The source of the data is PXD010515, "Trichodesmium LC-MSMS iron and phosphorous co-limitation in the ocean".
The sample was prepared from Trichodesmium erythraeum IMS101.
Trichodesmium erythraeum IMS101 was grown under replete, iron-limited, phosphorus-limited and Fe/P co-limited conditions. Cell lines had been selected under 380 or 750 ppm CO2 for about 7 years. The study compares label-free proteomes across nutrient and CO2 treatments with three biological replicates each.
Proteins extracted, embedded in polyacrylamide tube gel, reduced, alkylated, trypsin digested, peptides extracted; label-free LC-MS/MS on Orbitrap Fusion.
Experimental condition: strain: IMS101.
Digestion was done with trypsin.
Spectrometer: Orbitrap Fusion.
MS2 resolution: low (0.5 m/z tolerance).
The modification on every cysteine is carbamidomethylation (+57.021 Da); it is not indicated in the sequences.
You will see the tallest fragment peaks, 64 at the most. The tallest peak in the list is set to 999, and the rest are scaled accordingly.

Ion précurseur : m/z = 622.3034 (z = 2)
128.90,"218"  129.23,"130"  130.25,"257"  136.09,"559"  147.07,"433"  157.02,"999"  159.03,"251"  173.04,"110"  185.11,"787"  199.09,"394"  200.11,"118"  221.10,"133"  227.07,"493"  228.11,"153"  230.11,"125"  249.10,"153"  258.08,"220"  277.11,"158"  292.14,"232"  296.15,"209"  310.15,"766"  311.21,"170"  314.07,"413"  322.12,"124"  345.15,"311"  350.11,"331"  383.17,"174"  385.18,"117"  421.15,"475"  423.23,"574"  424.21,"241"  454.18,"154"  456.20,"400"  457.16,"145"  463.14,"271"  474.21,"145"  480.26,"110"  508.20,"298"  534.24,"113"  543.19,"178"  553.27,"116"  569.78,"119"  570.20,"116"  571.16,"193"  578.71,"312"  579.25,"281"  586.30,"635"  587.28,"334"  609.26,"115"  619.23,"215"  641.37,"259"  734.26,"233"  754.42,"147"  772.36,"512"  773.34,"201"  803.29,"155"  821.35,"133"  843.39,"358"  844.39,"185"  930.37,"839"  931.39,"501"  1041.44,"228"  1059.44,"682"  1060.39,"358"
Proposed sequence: SPESAWYLYK
Assignment confidence: 0.99
Close rivals: none
Monoisotopic mass: 1242.5921 Da
Precursor mass error: +0.1 ppm
Matched intensity: 56%
Cleavages seen: 9 of 9
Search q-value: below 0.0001
Protein's organism: Trichodesmium erythraeum
Measured neutral mass: 1242.592 Da
Fragment assignments: imm Y (136.09), y1 (147.07), a2 (157.02), imm W (159.03), b2 (185.11), y2-18 (292.14), b3-18 (296.15), y2 (310.15), b3 (314.07), b4-18 (383.17), y3 (423.23), b5-18 (454.18), y9(2+) (578.71), y4 (586.30), y5 (772.36), y5+i (773.34), b7-18 (803.29), b7 (821.35), y6 (843.39), y6+i (844.39), y7 (930.37), y7+i (931.39), y8-18 (1041.44), y8 (1059.44), y8+i (1060.39)